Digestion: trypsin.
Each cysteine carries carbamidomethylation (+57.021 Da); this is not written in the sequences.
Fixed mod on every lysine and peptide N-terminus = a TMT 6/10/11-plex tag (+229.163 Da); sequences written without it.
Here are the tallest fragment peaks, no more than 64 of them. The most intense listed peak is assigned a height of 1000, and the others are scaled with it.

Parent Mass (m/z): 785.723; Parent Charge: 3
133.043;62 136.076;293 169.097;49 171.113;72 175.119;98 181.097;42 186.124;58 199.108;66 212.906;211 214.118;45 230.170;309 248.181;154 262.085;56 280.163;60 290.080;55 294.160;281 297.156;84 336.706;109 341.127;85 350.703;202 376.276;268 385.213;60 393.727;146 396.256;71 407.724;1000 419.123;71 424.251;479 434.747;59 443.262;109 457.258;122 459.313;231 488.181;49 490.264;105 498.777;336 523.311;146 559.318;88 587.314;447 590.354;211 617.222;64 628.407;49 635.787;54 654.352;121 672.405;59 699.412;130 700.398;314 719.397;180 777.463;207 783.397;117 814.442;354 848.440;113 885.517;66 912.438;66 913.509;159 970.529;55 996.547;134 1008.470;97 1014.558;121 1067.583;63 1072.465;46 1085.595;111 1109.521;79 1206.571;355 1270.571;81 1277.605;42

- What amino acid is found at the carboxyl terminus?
  Residue: lysine (K).

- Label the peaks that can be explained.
  Imm-C(cam) at 133.043, Imm-Y at 136.076, internal AP at 169.097, internal PT-CO at 171.113, internal PT-H2O at 181.097, internal NV-CO at 186.124, internal PT at 199.108, internal NV at 214.118, intact tag at 230.170, internal TC at 262.085, internal CE at 290.080, b3++ at 294.160, b4++ at 350.703, y1 at 376.276, a2 at 396.256, b5++ at 407.724, internal CEE at 419.123, b2 at 424.251, b6++ at 457.258, y2-CH4SO at 459.313, internal PTCE at 488.181, internal YLNV at 490.264, b7-H2O++ at 498.777, y2 at 523.311, a3 at 559.318, b3 at 587.314, y3-CH4SO at 590.354, internal PTCEE at 617.222, y8++ at 635.787, y3 at 654.352, a4 at 672.405, b4 at 700.398, y4-CH4SO at 719.397, y4 at 783.397, b5 at 814.442, y5-CH4SO at 848.440, a6 at 885.517, y5 at 912.438, b6 at 913.509, b7-H2O at 996.547, y6-CH4SO at 1008.470, b7 at 1014.558, b8-H2O at 1067.583, y6 at 1072.465, b8 at 1085.595, y7-CH4SO at 1109.521, y8-CH4SO at 1206.571, y8 at 1270.571, y9-CH4SO at 1277.605

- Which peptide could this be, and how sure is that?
  GHYLNVTAPTCEEMM[+15.9949]K (confidence 98%)

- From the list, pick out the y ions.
  y1, y2, y3, y4, y5, y6 and y8.

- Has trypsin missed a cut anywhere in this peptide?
  None.

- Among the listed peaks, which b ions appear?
  b2, b3, b4, b5, b6, b7 and b8.